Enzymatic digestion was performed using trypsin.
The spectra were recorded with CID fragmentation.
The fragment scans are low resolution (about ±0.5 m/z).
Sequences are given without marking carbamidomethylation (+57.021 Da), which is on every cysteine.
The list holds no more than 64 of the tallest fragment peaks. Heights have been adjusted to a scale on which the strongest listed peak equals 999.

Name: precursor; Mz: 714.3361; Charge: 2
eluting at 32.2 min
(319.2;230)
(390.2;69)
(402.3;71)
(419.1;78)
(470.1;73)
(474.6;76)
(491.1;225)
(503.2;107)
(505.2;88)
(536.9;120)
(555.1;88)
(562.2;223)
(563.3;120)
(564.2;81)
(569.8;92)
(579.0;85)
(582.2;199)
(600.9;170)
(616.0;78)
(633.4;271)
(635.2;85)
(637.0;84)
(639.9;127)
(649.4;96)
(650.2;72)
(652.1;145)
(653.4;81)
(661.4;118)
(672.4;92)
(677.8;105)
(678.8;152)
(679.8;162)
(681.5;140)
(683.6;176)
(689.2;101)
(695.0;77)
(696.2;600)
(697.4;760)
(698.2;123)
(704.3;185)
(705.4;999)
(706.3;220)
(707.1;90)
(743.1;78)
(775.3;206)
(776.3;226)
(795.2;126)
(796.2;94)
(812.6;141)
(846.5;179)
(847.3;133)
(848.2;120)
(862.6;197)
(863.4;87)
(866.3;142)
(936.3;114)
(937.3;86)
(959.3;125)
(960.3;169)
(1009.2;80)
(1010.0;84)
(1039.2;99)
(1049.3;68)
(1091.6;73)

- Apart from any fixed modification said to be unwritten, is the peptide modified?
  None to report.

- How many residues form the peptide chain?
  Residues: 15.

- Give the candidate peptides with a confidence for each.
  SSEDYAAAAATATAK
Match confidence: very high, 99%

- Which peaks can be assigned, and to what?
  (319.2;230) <y(3)>
(390.2;69) <y(4)>
(402.3;71) <?>
(419.1;78) <b(4)>
(470.1;73) <?>
(474.6;76) <?>
(491.1;225) <y(5)>
(503.2;107) <?>
(505.2;88) <y(11)(2+)>
(536.9;120) <?>
(555.1;88) <?>
(562.2;223) <y(6)>
(563.3;120) <?>
(564.2;81) <?>
(569.8;92) <?>
(579.0;85) <?>
(582.2;199) <b(5)>
(600.9;170) <?>
(616.0;78) <?>
(633.4;271) <y(7)>
(635.2;85) <b(6)-18>
(637.0;84) <?>
(639.9;127) <?>
(649.4;96) <?>
(650.2;72) <?>
(652.1;145) <?>
(653.4;81) <?>
(661.4;118) <?>
(672.4;92) <?>
(677.8;105) <?>
(678.8;152) <?>
(679.8;162) <?>
(681.5;140) <?>
(683.6;176) <?>
(689.2;101) <?>
(695.0;77) <?>
(696.2;600) <a(7)>
(697.4;760) <?>
(698.2;123) <?>
(704.3;185) <y(8)>
(705.4;999) <prec-18(2+)>
(706.3;220) <?>
(707.1;90) <?>
(743.1;78) <?>
(775.3;206) <y(9)>
(776.3;226) <?>
(795.2;126) <b(8)>
(796.2;94) <?>
(812.6;141) <?>
(846.5;179) <y(10)>
(847.3;133) <?>
(848.2;120) <?>
(862.6;197) <?>
(863.4;87) <?>
(866.3;142) <b(9)>
(936.3;114) <?>
(937.3;86) <?>
(959.3;125) <?>
(960.3;169) <?>
(1009.2;80) <?>
(1010.0;84) <?>
(1039.2;99) <?>
(1049.3;68) <?>
(1091.6;73) <b(12)-18>

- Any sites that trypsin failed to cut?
  No site was missed.